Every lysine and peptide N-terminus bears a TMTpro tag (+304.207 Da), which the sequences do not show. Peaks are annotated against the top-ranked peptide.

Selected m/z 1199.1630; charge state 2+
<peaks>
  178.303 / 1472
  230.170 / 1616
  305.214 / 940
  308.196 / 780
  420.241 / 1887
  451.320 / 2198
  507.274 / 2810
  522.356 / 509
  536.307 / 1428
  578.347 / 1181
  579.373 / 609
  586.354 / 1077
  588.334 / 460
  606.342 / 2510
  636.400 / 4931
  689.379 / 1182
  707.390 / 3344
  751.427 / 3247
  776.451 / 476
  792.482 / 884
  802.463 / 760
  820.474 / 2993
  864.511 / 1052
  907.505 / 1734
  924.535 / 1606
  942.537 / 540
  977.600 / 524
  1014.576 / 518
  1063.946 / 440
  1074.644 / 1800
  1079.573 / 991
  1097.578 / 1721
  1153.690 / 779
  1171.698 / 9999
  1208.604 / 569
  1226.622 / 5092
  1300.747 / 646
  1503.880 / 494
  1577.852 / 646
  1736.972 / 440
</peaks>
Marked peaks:
mz,ion
451.320,y1
522.356,y2
579.373,y3
636.400,y4
751.427,y5
864.511,y6
977.600,y7
1074.644,y8
1171.698,y9
586.354,y9^2
1300.747,y10
1577.852,y12
420.241,b1
507.274,b2
606.342,b3
707.390,b4
820.474,b5
907.505,b6
1097.578,b7
1226.622,b8
1153.690,y9-H2O
588.334,b3-H2O
689.379,b4-H2O
802.463,b5-H2O
1079.573,b7-H2O
1208.604,b8-H2O
578.347,a3
792.482,a5
308.196,internal PPL
536.307,internal PPLID
305.214,intact tag
Candidate: DSVTLSW[+3.9949]EPPLIDGGAK [0.90]
Molecular formula: C95[13C]14H175N21[15N]4O34; Precursor error: +1.3 ppm; Share of listed intensity explained: 89%; Cleavages seen: 16 of 16; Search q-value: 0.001; Protein match: Titin (Ttn, A2ASS6); Protein positions: 27002-27018; Organism: Mus musculus; Observed mass: 2396.311 Da

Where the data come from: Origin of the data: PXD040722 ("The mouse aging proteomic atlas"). This one is from Mus musculus. The sample: strain: C57BL/6J; genotype: wild type; mixed in run: ages 6, 15, 24 and 30 months. Proteolytic enzyme: trypsin. The measurements were made on Orbitrap Fusion Lumos.